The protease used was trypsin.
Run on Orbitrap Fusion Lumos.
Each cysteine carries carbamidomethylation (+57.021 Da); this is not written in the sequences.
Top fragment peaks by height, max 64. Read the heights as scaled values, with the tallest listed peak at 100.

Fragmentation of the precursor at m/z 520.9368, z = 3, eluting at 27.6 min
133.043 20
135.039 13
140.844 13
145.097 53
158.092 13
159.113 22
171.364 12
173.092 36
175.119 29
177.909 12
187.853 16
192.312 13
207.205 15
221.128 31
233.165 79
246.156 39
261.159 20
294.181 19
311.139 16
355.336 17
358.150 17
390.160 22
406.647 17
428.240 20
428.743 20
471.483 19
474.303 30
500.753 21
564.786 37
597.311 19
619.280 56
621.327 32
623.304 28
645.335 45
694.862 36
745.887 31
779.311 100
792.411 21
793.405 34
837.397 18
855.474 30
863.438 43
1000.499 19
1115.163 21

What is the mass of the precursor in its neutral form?
With 1.00728 as the proton mass, (m/z − 1.00728) × 3 = 1559.789 Da.

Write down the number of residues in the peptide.
Peptide length = 14 residues.

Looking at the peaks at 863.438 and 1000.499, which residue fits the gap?
The gap amounts to 137.061; the matching residue is histidine (H) at residue mass 137.059.

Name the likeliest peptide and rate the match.
ATFLGAHAFPTHYK
Probability correct: 0.99

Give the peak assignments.
145.097 is a2, 173.092 is b2, 500.753 is y8^2, 564.786 is y10^2, 621.327 is y11^2, 645.335 is y5, 694.862 is y12^2, 792.411 is y6, 863.438 is y7, 1000.499 is y8

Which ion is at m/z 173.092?
For m/z 173.092, the assignment is b2: the first 2 residues (AT), charge 1+.

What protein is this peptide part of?
Imidazolonepropionase (hutI, A5FB49), residues 177 to 190.

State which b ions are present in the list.
b2.